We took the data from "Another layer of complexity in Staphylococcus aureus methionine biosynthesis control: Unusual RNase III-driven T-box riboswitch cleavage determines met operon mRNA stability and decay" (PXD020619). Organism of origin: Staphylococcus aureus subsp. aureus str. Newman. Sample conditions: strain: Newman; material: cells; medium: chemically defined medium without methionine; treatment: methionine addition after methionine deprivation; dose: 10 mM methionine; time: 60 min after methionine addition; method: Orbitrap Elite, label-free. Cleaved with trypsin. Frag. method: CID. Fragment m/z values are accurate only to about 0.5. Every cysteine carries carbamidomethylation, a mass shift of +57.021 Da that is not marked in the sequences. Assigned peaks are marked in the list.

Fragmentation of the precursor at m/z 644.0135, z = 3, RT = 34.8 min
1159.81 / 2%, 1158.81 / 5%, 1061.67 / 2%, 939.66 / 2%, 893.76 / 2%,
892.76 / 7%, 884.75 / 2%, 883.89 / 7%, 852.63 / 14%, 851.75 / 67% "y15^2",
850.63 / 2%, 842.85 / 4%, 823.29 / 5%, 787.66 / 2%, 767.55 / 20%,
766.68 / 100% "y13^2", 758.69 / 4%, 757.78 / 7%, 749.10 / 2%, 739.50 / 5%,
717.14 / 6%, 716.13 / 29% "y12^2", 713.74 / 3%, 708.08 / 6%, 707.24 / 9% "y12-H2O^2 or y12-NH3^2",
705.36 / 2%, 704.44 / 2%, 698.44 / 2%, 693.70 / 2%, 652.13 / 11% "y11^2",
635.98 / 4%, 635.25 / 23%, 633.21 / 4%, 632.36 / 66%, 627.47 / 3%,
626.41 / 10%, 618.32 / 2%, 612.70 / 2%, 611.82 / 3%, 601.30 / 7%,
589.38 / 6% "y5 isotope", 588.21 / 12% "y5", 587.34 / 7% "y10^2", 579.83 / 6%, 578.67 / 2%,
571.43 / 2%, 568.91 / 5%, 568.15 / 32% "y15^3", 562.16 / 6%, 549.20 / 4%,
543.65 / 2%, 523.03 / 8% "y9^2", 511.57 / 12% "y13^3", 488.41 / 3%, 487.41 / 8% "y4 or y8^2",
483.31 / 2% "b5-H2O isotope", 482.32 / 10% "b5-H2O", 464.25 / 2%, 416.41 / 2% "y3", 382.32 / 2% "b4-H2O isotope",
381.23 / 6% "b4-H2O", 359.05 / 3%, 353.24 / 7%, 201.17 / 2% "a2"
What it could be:
1. EVGLTQEEAKEQTALRK | 99%
Modified residues: none
Molecular formula: C81H140N24O30
Monoisotopic mass: 1929.0167 Da
Share of listed intensity explained: 53%
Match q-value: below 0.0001
Protein match: UPF0291 protein SAV1341 (SAV1341, P60074)
Protein positions: 20-36
Residues whose order the peaks leave open: E1-V2, G3-L4, A9-Q12, T13-A14, L15-K17